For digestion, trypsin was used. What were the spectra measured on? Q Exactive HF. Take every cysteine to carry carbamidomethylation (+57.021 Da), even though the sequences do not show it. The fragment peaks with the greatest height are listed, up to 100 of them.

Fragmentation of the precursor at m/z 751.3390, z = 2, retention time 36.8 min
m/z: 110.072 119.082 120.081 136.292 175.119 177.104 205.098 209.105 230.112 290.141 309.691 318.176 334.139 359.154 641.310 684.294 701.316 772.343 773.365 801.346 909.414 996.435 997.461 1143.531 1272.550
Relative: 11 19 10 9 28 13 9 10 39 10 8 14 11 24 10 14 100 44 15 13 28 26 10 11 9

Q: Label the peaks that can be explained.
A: y1 (175.12), y2 (290.14), y6 (701.32), y7 (772.34), y8 (909.41), y9 (996.44), y11 (1272.55), b2 (230.11), b3 (359.15), b7 (801.35), y6-17 (684.29), H immonium (110.07), F immonium (120.08)

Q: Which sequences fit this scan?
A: TQEFSHAPGQEDR
How sure: near certain

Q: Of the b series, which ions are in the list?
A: b2, b3 and b7.

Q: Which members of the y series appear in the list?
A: y1, y2, y6, y7, y8, y9 and y11.